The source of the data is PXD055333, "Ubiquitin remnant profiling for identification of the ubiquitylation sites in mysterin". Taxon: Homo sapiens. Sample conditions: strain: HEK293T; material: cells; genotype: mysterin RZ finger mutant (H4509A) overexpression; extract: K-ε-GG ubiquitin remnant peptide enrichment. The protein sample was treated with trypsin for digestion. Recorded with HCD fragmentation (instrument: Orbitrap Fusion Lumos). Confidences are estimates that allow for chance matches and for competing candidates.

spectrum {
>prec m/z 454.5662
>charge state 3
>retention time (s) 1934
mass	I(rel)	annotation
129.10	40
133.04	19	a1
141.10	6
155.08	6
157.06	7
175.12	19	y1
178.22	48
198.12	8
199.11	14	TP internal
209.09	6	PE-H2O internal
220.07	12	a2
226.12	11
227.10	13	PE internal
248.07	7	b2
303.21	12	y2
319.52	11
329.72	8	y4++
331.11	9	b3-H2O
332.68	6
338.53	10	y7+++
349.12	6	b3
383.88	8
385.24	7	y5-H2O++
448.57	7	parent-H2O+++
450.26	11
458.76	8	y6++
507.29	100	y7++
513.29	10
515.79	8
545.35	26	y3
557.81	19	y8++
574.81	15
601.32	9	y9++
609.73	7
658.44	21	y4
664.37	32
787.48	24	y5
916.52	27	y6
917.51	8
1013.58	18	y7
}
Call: C(cam)STPEEIK(gg)KR
Probability: 0.98
Other possibilities: none in contention
Formula: C55H96N18O20S | Share of listed intensity explained: 62% | Cleavages seen: 9 of 9 | Stretches of unproven order: none